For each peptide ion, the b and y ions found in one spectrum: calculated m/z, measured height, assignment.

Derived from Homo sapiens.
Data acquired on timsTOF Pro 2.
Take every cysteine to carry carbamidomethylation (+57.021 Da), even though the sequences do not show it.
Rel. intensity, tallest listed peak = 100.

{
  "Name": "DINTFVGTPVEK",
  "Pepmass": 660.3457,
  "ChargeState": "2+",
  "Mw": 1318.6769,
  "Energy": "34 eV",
  "mz_values": [276.155, 343.161, 444.209, 472.277, 573.324, 591.277, 630.346, 690.346, 729.414, 848.415, 876.483, 977.530, 1044.536, 1091.573],
  "intensity_values": [64, 60, 65, 61, 39, 50, 92, 52, 86, 90, 100, 61, 56, 18],
  "assignment": ["y2", "b3", "b4", "y4", "y5", "b5", "y6", "b6", "y7", "b8", "y8", "y9", "b10", "y10"]
}

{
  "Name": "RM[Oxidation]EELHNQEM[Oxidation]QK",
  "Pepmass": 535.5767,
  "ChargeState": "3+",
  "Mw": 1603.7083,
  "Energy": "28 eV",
  "mz_values": [463.711, 522.251, 562.229, 592.262, 665.779, 675.313, 793.351, 812.372, 930.410],
  "intensity_values": [19, 86, 70, 100, 49, 43, 24, 34, 34],
  "assignment": ["b7++", "y8++", "b4", "b9++", "b10++", "b5", "y6", "b6", "y7"]
}

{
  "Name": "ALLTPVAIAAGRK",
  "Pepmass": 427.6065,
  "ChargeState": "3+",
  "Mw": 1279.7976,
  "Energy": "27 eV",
  "mz_values": [298.213, 360.235, 431.272, 441.780, 492.303, 502.310, 615.394, 686.431, 785.499, 882.552],
  "intensity_values": [36, 100, 42, 73, 48, 92, 55, 80, 40, 44],
  "assignment": ["b3", "y3", "y4", "y9++", "y10++", "y5", "y6", "y7", "y8", "y9"]
}

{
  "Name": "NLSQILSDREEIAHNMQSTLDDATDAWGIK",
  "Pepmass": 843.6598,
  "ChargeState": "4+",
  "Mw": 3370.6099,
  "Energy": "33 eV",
  "mz_values": [228.134, 315.166, 431.227, 503.298, 546.254, 556.309, 574.335, 602.796, 643.323, 653.320, 669.393, 689.362, 696.836, 790.409, 860.934, 861.446, 976.473, 990.484, 1034.000, 1084.524, 1091.500, 1141.066, 1204.584, 1291.611, 1305.632],
  "intensity_values": [30, 27, 28, 60, 30, 52, 27, 42, 36, 52, 22, 36, 100, 74, 53, 55, 20, 40, 63, 45, 56, 50, 45, 36, 30],
  "assignment": ["b2", "b3", "y8++", "y4", "y10++", "b5", "y5", "y11++", "b11++", "y12++", "b6", "y6", "y13++", "y7", "b15++", "y8", "y9", "b17++", "b18++", "b19++", "y10", "b20++", "y11", "b23++", "y12"]
}